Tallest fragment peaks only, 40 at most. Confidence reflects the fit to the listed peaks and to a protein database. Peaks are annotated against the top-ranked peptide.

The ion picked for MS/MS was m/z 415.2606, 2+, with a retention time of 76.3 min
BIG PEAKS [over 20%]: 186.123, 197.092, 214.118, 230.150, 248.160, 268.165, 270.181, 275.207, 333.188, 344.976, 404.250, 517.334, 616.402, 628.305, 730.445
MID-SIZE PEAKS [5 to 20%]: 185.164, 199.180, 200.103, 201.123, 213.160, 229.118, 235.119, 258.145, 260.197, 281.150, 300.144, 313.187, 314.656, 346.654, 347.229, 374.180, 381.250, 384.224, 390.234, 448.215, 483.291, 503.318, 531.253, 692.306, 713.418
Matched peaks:
248.160,y2 +TK
347.229,y3 +V
404.250,y4 +G
517.334,y5 +L
616.402,y6 +V
730.445,y7 +N
214.118,b2 +VN
313.187,b3 +V
483.291,b5 +LG
230.150,y2-H2O
713.418,y7-NH3
197.092,b2-NH3
186.123,a2
185.164,internal VL-CO
201.123,internal VT
213.160,internal VL
258.145,internal GVT
270.181,internal VLG
384.224,internal NVLG
Suggested sequence: VNVLGVTK
Assignment confidence: firm, 99%
Elemental formula: C37H68N10O11
Error: -0.3 ppm
From protein: Large ribosomal subunit protein uL3 (rplC, Q8KAH2)
Location: 108-115
Observed mass: 828.507 Da
Order not fixed by the main ion series: T7-K8

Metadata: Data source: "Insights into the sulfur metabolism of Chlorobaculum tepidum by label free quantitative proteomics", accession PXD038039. The sample was taken from Chlorobaculum tepidum TLS. The sample: material: whole cell lysate; time: 40 hours post incubation. The proteins were cleaved with trypsin. The spectra were recorded with HCD fragmentation.